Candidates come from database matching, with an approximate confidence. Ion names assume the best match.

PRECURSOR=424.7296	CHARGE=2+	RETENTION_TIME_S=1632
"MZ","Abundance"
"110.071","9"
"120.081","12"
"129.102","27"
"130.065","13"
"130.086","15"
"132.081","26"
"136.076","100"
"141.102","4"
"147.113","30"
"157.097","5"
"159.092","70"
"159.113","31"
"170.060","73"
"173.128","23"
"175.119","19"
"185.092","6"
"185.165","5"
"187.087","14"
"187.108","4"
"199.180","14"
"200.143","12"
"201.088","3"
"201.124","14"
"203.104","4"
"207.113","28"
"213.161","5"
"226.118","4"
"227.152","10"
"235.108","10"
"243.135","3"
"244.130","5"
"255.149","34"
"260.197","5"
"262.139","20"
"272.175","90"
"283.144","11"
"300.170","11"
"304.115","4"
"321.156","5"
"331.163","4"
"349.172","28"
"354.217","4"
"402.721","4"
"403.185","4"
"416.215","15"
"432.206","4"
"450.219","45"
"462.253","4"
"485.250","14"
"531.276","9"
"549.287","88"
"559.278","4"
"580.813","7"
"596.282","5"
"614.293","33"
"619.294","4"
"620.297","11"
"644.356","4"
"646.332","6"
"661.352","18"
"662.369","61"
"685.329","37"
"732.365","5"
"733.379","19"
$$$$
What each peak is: 147.113: y1, 262.139: y2, 349.172: y3, 450.219: y4, 549.287: y5, 662.369: y6, 300.170: b2, 129.102: y1-H2O, 130.086: y1-NH3, 244.130: y2-H2O, 331.163: y3-H2O, 432.206: y4-H2O, 531.276: y5-H2O, 644.356: y6-H2O, 272.175: a2, 416.215: precursor-NH3^2, 173.128: VT-CO internal, 185.165: IV-CO internal, 201.124: VT internal, 213.161: IV internal, 304.115: TSD internal, 403.185: VTSD internal, 159.092: imm. W
Plausible peptides:
* WIVTSDK [99%]
Chemical formula: C39H61N9O12; Explained intensity: 48%; Protein: Complex I intermediate-associated protein 30, mitochondrial (Ndufaf1, Q9CWX2); Organism: Mus musculus

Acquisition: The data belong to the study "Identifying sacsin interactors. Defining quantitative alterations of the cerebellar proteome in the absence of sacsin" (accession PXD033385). The study covers Homo sapiens and Mus musculus. Sample conditions: strain: C57BL/6; material: cerebellum; genotype: wild type; extract: whole tissue lysate (8 M urea); method: Orbitrap Exploris 480. Enzymatic digestion was performed using trypsin. Fragmentation method: HCD.